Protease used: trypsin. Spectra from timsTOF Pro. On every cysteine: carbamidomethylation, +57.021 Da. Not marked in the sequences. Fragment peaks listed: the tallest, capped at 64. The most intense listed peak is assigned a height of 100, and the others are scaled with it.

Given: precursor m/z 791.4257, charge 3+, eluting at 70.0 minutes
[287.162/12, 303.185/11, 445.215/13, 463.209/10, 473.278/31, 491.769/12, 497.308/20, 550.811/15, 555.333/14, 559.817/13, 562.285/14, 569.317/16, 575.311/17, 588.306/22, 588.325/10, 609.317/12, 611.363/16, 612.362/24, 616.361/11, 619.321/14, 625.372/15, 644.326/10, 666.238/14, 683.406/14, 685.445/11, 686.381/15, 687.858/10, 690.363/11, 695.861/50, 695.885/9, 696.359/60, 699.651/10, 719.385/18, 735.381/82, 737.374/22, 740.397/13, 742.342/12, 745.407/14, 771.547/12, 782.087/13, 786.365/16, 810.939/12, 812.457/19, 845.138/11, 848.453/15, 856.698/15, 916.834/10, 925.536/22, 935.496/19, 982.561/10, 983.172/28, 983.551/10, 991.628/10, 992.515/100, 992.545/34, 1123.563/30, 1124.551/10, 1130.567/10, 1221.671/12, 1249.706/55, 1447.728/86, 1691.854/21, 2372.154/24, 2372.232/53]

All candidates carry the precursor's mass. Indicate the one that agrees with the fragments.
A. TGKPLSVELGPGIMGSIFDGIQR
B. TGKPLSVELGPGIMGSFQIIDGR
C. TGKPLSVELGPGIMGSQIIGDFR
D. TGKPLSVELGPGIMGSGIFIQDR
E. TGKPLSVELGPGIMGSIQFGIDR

The answer is A, TGKPLSVELGPGIMGSIFDGIQR. Number of matched b and y ions: 18 for A, 15 for B, 15 for C, 15 for D and 16 for E.

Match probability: 99%
Peak identities: 473.278 y(4) | 497.308 b(5) | 559.817 b(12)-H2O++ | 562.285 y(10)++ | 588.306 y(5) | 616.361 b(13)-H2O++ | 625.372 b(13)++ | 683.406 b(7) | 695.861 y(13)++ | 696.359 y(13)++ 13C | 719.385 b(15)++ | 735.381 y(6) | 810.939 b(17)-NH3++ | 812.457 b(8) | 848.453 y(7) | 925.536 b(9) | 935.496 y(8) | 982.561 b(10) | 992.515 y(9) | 1123.563 y(10) | 1249.706 b(13) | 1447.728 y(14)